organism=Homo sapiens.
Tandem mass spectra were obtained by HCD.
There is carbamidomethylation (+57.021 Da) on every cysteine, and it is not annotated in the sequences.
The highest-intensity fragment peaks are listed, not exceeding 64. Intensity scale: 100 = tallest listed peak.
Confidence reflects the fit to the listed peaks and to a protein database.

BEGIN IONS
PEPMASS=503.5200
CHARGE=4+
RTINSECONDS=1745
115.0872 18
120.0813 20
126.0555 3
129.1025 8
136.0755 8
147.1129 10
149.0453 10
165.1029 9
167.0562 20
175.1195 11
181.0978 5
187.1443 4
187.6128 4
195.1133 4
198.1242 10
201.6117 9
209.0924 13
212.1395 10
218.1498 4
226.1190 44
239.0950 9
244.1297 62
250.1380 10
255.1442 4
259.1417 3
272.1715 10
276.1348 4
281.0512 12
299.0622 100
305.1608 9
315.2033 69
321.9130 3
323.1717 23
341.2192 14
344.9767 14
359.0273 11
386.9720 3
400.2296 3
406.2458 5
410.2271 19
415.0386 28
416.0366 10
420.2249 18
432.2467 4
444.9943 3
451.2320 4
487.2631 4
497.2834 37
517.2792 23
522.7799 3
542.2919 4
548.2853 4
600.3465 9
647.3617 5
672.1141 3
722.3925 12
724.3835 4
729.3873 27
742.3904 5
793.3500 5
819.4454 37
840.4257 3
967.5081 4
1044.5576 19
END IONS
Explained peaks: y1 at 175.1195 | a2 at 198.1242 | b2-NH3 at 209.0924 | b2 at 226.1190 | y2-NH3 at 255.1442 | y2 at 272.1715 | b3-H2O at 305.1608 | b3 at 323.1717 | y3 at 400.2296 | y7++ at 410.2271 | b4 at 420.2249 | internal PQPQ at 451.2320 | y4 at 497.2834 | b5 at 517.2792 | y9++ at 522.7799 | internal PPQPQ at 548.2853 | y6 at 722.3925 | b7-H2O at 724.3835 | b7 at 742.3904 | y7 at 819.4454 | b9 at 967.5081 | y9 at 1044.5576
Best candidate: QPPPPPQPQPQPPQPQPR (confidence 95%)
PTMs: none; Chemical formula: C91H139N27O25; Intensity explained: 36%; Bond coverage: 12 of 17; Protein's organism: Homo sapiens; Neutral mass: 2010.051 Da; Stretches of unproven order: Q1-P2, P6-Q7, P8-Q9, P10-Q11, P13-Q14